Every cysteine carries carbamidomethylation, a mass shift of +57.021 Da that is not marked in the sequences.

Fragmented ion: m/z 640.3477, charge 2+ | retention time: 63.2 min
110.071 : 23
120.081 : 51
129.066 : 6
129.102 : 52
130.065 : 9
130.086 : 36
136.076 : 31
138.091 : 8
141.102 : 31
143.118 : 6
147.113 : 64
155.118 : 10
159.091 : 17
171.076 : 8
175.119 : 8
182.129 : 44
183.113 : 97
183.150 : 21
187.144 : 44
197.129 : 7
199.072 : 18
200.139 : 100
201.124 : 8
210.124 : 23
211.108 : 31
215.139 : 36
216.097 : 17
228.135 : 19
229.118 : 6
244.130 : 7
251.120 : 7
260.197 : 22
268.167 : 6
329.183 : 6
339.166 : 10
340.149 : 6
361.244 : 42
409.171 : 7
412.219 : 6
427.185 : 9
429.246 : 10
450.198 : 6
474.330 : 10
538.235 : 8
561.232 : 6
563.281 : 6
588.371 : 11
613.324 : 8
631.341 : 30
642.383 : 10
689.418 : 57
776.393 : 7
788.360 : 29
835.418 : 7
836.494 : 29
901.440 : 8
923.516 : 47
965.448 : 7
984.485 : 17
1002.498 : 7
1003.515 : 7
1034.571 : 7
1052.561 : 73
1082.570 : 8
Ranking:
1. QVESFTNITIK (0.99)
Modifications: none
Elemental formula: C57H94N14O19
Error: -0.9 ppm
Share of listed intensity explained: 65%
Protein: Aminotransferase class I/classII large domain-containing protein (LOC101252470, A0A3Q7JDC4)
Location: 16-26
Protein's organism: Solanum lycopersicum
Measured neutral mass: 1278.681 Da
Residues the ladder does not order: Q1-V2
Labelled peaks: 120.08: imm(F), 129.10: y1-H2O, 130.09: y1-NH3, 147.11: y1, 187.14: internal IT-CO, 197.13: internal IT-H2O, 200.14: a2, 201.12: internal VE-CO, 210.12: b2-H2O, 211.11: b2-NH3, 215.14: internal IT, 216.10: internal TN, 228.14: b2, 229.12: internal VE, 260.20: y2, 329.18: a3, 339.17: b3-H2O, 340.15: b3-NH3, 361.24: y3, 427.19: b4-NH3, 450.20: internal SFTN, 474.33: y4, 588.37: y5, 631.34: parent-H2O^2+, 689.42: y6, 788.36: b7-H2O, 836.49: y7, 901.44: b8-H2O, 923.52: y8, 1002.50: b9-H2O, 1052.56: y9

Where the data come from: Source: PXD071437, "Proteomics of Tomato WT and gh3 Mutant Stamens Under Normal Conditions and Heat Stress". Derived from Solanum lycopersicum. Sample conditions: strain: Micro-Tom; material: stamens from 10 mm floral buds. Peptides were produced with trypsin as the protease. Acquired on Q Exactive.